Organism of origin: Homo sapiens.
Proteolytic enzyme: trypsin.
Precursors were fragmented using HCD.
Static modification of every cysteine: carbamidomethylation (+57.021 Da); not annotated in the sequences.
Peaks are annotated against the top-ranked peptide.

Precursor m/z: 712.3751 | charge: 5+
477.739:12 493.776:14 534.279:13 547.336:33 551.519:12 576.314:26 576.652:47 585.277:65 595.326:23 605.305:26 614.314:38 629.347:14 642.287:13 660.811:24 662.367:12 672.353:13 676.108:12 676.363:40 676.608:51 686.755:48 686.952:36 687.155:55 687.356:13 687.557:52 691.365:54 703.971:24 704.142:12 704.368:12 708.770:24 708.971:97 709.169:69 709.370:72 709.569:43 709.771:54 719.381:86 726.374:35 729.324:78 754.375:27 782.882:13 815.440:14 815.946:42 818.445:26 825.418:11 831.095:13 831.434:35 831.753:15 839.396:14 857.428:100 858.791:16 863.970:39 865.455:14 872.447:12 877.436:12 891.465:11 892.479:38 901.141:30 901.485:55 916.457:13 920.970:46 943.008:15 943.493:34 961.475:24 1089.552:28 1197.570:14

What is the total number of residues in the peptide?
Number of residues: 33.

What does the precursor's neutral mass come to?
First m/z − 1.00728, then × 5: 3556.839 Da.

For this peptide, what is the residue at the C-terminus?
Lysine [K].

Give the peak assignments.
547.336 is y4, 662.367 is y5, 719.381 is y6, 818.445 is y7, 493.776 is y9(2+), 815.440 is y16(2+), 863.970 is y17(2+), 576.314 is y17(3+), 892.479 is y18(2+), 595.326 is y18(3+), 943.008 is y19(2+), 726.374 is y21(3+), 831.095 is y23(3+), 901.141 is y25(3+), 585.277 is b5, 642.287 is b6, 729.324 is b7, 857.428 is b8, 477.739 is b9(2+), 534.279 is b10(2+), 691.365 is b12(2+), 916.457 is b16(2+), 872.447 is y8-17, 839.396 is b8-18, 708.770 is precursor-18(5+), 708.971 is precursor-17(5+), 576.652 is y17(3+) 13C, 709.169 is precursor-17(5+) 13C, 709.370 is precursor-17(5+) 13C2, 709.569 is precursor-17(5+) 13C3, 831.434 is y23(3+) 13C

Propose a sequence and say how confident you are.
[Carbamyl]-GNRVDGSKPIWKYETGPGGTSRGKPAVGDMLRK
Confidence: confident

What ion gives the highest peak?
The annotation at m/z 857.428 is b8, which stands for the first 8 residues (GNRVDGSK), charge 1+.

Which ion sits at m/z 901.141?
The ion y25(3+) gives the peak at m/z 901.141; it corresponds to the last 25 residues (PIWKYETGPGGTSRGKPAVGDMLRK), charge 3+.

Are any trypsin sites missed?
4 left uncut: after R3, K12, R22 and R32.